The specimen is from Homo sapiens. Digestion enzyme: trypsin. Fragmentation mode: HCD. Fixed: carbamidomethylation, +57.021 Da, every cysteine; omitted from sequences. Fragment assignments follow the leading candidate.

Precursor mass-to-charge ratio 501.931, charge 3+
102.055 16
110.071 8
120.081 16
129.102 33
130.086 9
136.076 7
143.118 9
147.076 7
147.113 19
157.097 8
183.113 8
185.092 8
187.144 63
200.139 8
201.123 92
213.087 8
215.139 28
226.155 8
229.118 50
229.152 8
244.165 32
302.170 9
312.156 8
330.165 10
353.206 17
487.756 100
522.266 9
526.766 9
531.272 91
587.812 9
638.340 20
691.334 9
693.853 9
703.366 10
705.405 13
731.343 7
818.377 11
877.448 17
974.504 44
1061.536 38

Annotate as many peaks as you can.
147.113,y1
244.165,y2
705.405,y6
353.206,y6²⁺
877.448,y8
974.504,y9
487.756,y9²⁺
1061.536,y10
531.272,y10²⁺
587.812,y11²⁺
638.340,y12²⁺
229.118,b2
330.165,b3
129.102,y1-H2O
130.086,y1-NH3
226.155,y2-H2O
522.266,y10-H2O²⁺
693.853,y13-H2O²⁺
312.156,b3-H2O
201.123,a2
302.170,a3
157.097,internal SP-CO
185.092,internal SP
187.144,internal TI-CO
215.139,internal TI
102.055,immonium E
120.081,immonium F

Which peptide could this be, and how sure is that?
#1 VETISPGDGRTFPK (firm)

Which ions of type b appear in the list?
b2 and b3.

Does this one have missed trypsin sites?
Missed cleavage count: 1; located after R10.

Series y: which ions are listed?
y1, y2, y6, y8, y9, y10, y11 and y12.